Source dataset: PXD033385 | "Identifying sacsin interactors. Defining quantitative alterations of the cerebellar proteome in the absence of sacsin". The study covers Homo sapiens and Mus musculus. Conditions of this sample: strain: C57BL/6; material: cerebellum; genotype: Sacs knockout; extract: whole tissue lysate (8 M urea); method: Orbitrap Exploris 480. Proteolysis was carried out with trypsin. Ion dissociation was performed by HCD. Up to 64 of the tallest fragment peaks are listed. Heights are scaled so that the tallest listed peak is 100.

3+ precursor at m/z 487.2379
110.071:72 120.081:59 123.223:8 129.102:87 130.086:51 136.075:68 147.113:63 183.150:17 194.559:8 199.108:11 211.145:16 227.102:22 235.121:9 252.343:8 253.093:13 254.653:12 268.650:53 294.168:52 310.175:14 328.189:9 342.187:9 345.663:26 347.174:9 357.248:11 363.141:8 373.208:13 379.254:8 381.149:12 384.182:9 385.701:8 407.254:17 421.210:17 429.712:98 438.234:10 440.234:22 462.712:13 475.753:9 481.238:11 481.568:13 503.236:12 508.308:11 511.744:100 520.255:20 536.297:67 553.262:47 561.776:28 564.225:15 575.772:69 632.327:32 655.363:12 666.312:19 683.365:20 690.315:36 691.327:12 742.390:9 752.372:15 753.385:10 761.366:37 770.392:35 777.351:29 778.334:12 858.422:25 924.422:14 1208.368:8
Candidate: RHLEFSHDQYK (confidence 99%)
Theoretical neutral mass: 1458.7004 Da | Precursor mass error: -5.8 ppm | Explained intensity: 67% | Cleavages seen: 9 of 10 | From protein: N-acetylneuraminate-9-phosphate synthase (Nans, Q99J77) | Position in protein: 86-96 | Organism: Mus musculus | Observed mass: 1458.692 Da | Order not shown by the fragments: R1-H2
Identified fragments:
mz,ion
147.11,y1+
310.18,y2+
438.23,y3+
553.26,y4+
690.32,y5+
345.66,y5++
777.35,y6+
924.42,y7+
462.71,y7++
294.17,b2+
407.25,b3+
536.30,b4+
268.65,b4++
683.37,b5+
342.19,b5++
770.39,b6+
385.70,b6++
511.74,b8++
575.77,b9++
129.10,y1-H2O+
130.09,y1-NH3+
421.21,y3-NH3+
503.24,b8-NH3++
379.25,a3+
655.36,a5+
481.24,parent-H2O+++
481.57,parent-NH3+++
253.09,int HD
381.15,int HDQ
110.07,Imm-H
120.08,Imm-F
136.08,Imm-Y
Likely co-fragmented peptide: LPEGTTPEK, 2+, precursor 486.26. Ions: b2+ 211.15, y3+ 373.21, y6+ 632.33, y7+ 761.37, y8+ 858.42